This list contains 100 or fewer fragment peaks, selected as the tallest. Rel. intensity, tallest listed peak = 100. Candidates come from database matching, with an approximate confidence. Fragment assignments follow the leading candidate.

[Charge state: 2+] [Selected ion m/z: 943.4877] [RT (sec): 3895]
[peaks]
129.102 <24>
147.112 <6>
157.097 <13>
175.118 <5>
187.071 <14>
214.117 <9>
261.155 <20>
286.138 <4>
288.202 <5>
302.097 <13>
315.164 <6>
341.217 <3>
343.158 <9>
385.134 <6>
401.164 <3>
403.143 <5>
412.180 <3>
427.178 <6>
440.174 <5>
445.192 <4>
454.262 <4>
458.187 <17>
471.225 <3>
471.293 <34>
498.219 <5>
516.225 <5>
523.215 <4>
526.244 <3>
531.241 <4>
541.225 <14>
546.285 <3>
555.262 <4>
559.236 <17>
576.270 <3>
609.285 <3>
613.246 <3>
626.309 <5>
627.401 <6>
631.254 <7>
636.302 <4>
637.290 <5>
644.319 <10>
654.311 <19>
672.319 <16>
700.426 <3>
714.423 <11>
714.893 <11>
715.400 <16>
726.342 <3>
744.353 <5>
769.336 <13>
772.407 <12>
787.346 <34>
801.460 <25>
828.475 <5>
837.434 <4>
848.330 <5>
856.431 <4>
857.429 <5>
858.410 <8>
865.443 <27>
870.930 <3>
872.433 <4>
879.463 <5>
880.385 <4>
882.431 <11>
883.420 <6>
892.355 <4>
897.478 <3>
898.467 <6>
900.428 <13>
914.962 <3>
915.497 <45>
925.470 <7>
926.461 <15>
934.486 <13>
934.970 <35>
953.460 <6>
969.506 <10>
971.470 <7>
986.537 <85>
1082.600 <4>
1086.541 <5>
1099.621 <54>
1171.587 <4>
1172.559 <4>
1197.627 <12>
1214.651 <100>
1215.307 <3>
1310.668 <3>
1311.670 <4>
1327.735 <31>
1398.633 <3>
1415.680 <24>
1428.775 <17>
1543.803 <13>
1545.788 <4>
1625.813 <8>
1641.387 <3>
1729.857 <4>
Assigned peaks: 147.112 = y1 +K, 261.155 = y2 +N, 471.293 = y4 +PI, 627.401 = y5 +R, 714.423 = y6 +S, 801.460 = y7 +S, 915.497 = y8 +N, 986.537 = y9 +A, 1099.621 = y10 +I, 1214.651 = y11 +D, 1327.735 = y12 +I, 1428.775 = y13 +T, 714.893 = y13^2, 1543.803 = y14 +D, 772.407 = y14^2, 1729.857 = y16 +GE, 865.443 = y16^2, 914.962 = y17^2 +V, 157.097 = b2 +GV, 214.117 = b3 +G, 343.158 = b4 +E, 458.187 = b5 +D, 559.236 = b6 +T, 672.319 = b7 +I, 787.346 = b8 +D, 900.428 = b9 +I, 971.470 = b10 +A, 1172.559 = b12 +NS, 1415.680 = b14 +SR, 1625.813 = b16 +PI, 454.262 = y4-17, 897.478 = y8-18, 898.467 = y8-17, 969.506 = y9-17, 1082.600 = y10-17, 1197.627 = y11-17, 856.431 = y16-18^2, 440.174 = b5-18, 541.225 = b6-18, 654.311 = b7-18, 769.336 = b8-18, 882.431 = b9-18, 953.460 = b10-18, 1398.633 = b14-17, 129.102 = a2, 315.164 = a4, 531.241 = a6, 644.319 = a7, 872.433 = a9, 934.486 = precursor-18^2, 934.970 = precursor-17^2, 187.071 = int GE, 286.138 = int VGE, 302.097 = int GED, 401.164 = int VGED, 403.143 = int GEDT, 445.192 = int DTID, 715.400 = y13^2 iso1
Interpretation: GVGEDTIDIANSSRPINK - firm
Mods: none
Share of listed intensity explained: 83%
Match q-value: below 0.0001
Measured neutral mass: 1884.961 Da

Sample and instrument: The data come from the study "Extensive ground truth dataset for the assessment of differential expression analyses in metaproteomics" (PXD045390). Digestion of the proteins employed trypsin. Acquired on Orbitrap Exploris 480 with HCD.